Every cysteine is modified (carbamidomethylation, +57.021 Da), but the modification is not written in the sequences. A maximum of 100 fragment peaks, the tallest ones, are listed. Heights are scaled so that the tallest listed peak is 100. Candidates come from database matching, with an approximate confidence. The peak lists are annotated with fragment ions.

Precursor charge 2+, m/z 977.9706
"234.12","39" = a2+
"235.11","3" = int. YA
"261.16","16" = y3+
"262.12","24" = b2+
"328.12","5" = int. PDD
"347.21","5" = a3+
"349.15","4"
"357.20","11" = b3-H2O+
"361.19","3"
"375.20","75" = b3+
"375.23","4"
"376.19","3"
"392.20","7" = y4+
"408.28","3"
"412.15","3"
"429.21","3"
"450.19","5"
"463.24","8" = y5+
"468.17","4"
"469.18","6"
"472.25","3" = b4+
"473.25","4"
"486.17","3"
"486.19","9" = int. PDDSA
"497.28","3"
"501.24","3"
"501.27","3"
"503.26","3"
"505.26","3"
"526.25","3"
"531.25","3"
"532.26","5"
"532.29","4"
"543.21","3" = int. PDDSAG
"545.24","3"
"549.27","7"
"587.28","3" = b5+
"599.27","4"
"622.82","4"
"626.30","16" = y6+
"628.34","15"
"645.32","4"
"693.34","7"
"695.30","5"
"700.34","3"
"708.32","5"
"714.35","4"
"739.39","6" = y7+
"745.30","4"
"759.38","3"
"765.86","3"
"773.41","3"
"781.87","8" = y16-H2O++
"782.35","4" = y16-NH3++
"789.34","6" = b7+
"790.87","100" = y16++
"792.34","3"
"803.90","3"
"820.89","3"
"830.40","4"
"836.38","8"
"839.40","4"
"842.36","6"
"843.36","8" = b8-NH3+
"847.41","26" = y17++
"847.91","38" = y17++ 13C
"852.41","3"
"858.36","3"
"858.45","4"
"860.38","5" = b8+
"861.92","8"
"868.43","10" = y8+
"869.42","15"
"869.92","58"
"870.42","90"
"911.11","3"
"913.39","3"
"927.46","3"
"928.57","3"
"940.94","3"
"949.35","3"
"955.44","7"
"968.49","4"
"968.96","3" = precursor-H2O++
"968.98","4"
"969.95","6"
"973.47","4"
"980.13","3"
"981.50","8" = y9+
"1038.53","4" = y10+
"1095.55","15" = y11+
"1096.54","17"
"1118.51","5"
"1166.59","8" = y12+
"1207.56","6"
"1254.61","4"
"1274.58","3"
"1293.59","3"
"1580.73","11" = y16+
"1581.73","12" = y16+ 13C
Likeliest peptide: NFLPDDSAGGIELYAMGGK - 99%
Chemical formula: C86H131N21O29S
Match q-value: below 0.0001
Measured neutral mass: 1953.927 Da
Residues whose order the peaks leave open: N1-F2, D6-S7, G17-K19

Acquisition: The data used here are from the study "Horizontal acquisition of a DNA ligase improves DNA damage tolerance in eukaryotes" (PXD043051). The sample analysed here came from Adineta vaga. Recorded for this sample: material: whole animal soluble protein extract. The proteins had been digested by trypsin. Mass spectrometer used: timsTOF Pro.